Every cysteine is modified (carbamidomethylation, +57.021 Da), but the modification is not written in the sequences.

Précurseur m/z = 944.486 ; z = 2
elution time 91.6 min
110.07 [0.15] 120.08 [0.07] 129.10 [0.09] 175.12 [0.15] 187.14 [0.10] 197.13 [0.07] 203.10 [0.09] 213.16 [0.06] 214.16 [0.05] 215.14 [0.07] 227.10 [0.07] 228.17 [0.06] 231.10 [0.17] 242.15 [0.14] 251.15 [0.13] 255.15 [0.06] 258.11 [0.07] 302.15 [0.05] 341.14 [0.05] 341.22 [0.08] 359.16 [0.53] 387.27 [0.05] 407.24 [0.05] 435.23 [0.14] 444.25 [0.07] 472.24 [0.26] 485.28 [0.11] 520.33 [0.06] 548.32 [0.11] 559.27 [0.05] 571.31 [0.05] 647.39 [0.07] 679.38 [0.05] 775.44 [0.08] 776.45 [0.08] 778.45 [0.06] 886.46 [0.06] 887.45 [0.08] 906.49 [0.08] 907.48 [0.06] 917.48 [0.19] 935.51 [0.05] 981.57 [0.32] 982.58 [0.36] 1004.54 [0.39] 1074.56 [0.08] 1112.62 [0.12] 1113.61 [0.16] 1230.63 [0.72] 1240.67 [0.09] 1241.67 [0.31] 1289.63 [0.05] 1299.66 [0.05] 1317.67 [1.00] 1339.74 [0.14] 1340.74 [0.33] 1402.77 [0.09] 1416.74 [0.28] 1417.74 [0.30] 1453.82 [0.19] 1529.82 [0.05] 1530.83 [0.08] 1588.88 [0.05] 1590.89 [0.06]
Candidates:
  TEQLVSPEPEVYEIVR, 0.99
Molecular formula: C84H134N20O29
Calculated monoisotopic mass: 1886.9626 Da
Backbone bonds with an ion: 10 of 15
From protein: Protein phosphatase 1B (Ppm1b, P36993)
Taxon: Mus musculus
Residues the ladder does not order: T1-E2, P7-E8, P9-E10, Y12-E13, I14-V15
Identified fragments:
175.12  y1
203.10  a2
213.16  internal LV
214.16  internal QL-CO
227.10  internal PE
231.10  b2
242.15  internal QL
258.11  internal EQ
341.14  b3-H2O
341.22  internal QLV
359.16  b3
387.27  y3
444.25  a4
472.24  b4
571.31  b5
679.38  y5
778.45  y6
1004.54  y8
1230.63  y10
1299.66  y11-H2O
1317.67  y11
1416.74  y12
1417.74  y12 iso1
1529.82  y13
1530.83  y13 iso1

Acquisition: The sample was sourced from Mus musculus. Anti-Flag immunoprecipitation eluates from Min6 cells were reduced with DTT, alkylated with iodoacetamide, digested with trypsin on 10 kDa filters (FASP), desalted on StageTips, and analysed by shotgun LC-MS/MS on an Orbitrap Fusion Lumos. Recorded for this sample: strain: Min6; material: pancreatic beta cell line cells; treatment: anti-Flag pull-down; extract: Flag immunoprecipitation eluate. Digestion enzyme: trypsin. The fragmentation method was HCD, and the measurements were made on Orbitrap Fusion Lumos.